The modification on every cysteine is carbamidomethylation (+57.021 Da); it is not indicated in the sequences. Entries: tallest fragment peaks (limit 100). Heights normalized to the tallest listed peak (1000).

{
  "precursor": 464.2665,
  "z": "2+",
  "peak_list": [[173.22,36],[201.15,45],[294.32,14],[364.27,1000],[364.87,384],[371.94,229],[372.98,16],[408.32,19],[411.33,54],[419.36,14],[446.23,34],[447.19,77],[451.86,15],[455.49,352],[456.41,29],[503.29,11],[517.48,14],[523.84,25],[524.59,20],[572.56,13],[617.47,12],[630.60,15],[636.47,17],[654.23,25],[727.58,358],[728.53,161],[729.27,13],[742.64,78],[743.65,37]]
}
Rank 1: SLPINIDR
Estimated confidence: 0.90
Calculated monoisotopic mass: 926.5185 Da
Share of listed intensity explained: 64%
Cleavages seen: 2 of 7
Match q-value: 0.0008
Precursor neutral mass: 926.518 Da
Residues whose order the peaks leave open: S1-L2, P3-I4, N5-R8
Marked peaks:
- 173.22: a2
- 201.15: b2
- 364.27: y6 2+
- 411.33: b4
- 455.49: parent-H2O 2+
- 727.58: y6
- 728.53: y6 isotope

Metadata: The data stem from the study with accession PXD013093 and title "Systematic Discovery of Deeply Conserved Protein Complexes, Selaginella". Sample: Selaginella moellendorffii. Sample details: run type: fraction series; material: green tissue; extract: native protein extract, size exclusion chromatography; fraction: SEC fraction 30. Protease for the digest: trypsin. MS instrument: Orbitrap Fusion Lumos. Fragment masses are of low resolution, good to about 0.5 m/z.